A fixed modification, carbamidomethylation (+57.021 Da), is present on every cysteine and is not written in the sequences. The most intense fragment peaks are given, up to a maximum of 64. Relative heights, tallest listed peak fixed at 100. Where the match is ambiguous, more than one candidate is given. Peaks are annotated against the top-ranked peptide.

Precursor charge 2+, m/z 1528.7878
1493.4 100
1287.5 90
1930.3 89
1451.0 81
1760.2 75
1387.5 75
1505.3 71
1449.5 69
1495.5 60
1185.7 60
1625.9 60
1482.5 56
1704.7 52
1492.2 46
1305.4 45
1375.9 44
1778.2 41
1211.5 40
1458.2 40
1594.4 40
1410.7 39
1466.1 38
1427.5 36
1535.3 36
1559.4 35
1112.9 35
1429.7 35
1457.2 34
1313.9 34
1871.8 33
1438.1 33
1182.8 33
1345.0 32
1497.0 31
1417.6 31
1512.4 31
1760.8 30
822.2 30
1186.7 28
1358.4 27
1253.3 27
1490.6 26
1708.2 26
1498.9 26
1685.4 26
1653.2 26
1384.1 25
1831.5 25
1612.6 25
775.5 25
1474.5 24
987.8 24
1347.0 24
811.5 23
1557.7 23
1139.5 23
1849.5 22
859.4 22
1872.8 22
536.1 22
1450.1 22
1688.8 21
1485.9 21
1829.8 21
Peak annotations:
* 775.5 = y7
* 1185.7 = y11
* 1313.9 = y12
* 1427.5 = y14
* 1829.8 = y18
* 1287.5 = y26(2+)
* 1345.0 = y27(2+)
* 1429.7 = y29(2+)
* 1871.8 = b20
* 1612.6 = b17-17
* 1186.7 = y11 M+1
* 1872.8 = b20 M+1
Likeliest peptide: VVGIDLGTTNSAVAAMEGGKPTIVTNAEGQR
Confidence: 0.90
Modifications: none | Molecular formula: C128H218N38O46S | Theoretical neutral mass: 3055.5608 Da | Mass error: +0.1 ppm | Share of listed intensity explained: 18% | Cleavages seen: 8 of 30 | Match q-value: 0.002 | Taxon: Ceratopteris richardii | Residues the ladder does not order: G3-I4, L6-V13, A14-E17, P21-V24, T25-R31

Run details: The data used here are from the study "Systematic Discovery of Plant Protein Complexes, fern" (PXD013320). Organism(s): Ceratopteris richardii. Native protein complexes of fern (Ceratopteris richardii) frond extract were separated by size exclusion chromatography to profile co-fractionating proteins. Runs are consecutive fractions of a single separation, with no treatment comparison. Recorded for this sample: run type: fraction series; material: frond extract; extract: native extract, size exclusion chromatography. Digestion protease: trypsin. Source instrument: Orbitrap Fusion. Fragment masses are of low resolution, good to about 0.5 m/z.